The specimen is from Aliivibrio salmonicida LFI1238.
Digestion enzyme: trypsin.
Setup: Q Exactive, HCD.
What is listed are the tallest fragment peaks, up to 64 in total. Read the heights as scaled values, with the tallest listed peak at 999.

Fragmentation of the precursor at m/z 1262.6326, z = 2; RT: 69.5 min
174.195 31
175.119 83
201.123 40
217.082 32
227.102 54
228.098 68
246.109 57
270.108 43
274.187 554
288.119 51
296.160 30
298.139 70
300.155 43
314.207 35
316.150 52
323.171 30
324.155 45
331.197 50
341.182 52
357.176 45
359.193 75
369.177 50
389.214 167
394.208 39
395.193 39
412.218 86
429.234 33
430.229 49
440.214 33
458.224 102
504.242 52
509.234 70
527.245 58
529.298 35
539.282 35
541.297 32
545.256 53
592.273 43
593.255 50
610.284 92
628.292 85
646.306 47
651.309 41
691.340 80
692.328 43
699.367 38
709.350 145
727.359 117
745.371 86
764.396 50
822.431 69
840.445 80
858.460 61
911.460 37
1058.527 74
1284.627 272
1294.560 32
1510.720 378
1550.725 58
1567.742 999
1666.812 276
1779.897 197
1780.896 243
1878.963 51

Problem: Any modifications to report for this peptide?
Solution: None to report.

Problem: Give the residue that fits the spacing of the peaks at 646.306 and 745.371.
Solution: The gap is 99.065, which matches valine (V), residue mass 99.068.

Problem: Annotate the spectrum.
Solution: y1 +R at 175.119, y2 +V at 274.187, y3 +D at 389.214, y4 +D at 504.242, y5 +F at 651.309, y6 +L at 764.396, y7 +F at 911.460, y8 +F at 1058.527, y10 +PE at 1284.627, y12 +PE at 1510.720, y13 +G at 1567.742, y14 +V at 1666.812, y15 +L at 1779.897, y16 +V at 1878.963, b3 +STG at 246.109, b4 +L at 359.193, b5 +A at 430.229, b6 +D at 545.256, b7 +T at 646.306, b8 +V at 745.371, b9 +L at 858.460, y13-NH3 at 1550.725, b3-H2O at 228.098, b4-H2O at 341.182, b5-H2O at 412.218, b6-H2O at 527.245, b7-H2O at 628.292, b8-H2O at 727.359, b9-H2O at 840.445, a4 at 331.197, TV internal at 201.123, DT internal at 217.082, PE internal at 227.102, ADT-H2O internal at 270.108, ADT internal at 288.119, DTV-H2O internal at 298.139, LAD internal at 300.155, TVL internal at 314.207, DTV internal at 316.150, PEP internal at 324.155, GLAD internal at 357.176, DTVL internal at 429.234, y15 isotope at 1780.896

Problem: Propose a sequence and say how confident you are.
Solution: STGLADTVLVGPEPEFFLFDDVR
Match confidence: 99%